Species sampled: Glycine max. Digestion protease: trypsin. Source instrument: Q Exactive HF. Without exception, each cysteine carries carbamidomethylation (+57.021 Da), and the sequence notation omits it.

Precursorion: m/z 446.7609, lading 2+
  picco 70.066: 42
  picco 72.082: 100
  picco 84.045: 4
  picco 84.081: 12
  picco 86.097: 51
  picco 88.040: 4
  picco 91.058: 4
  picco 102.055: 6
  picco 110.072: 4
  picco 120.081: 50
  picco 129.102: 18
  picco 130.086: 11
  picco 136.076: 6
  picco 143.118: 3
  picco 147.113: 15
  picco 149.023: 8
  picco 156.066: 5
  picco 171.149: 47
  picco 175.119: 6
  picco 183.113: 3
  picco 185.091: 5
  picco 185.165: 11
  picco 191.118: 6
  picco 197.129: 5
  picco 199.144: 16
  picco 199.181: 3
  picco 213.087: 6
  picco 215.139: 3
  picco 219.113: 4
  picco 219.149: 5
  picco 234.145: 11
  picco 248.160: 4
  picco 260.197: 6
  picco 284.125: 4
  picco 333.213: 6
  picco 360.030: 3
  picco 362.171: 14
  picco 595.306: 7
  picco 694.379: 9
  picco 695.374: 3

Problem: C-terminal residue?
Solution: K, lysine.

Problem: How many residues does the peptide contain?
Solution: 8 residues long.

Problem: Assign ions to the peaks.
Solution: {"Imm-V": 72.082, "Imm-K-17": 84.081, "Imm-D": 88.040, "Imm-F": 120.081, "y1-18": 129.102, "y1-17": 130.086, "y1": 147.113, "a2": 171.149, "b2": 199.144, "y2": 234.145, "y3": 333.213, "internal VFD": 362.171, "y5": 595.306, "y6": 694.379}

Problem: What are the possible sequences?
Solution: VVVFDVSK [near certain, 98%]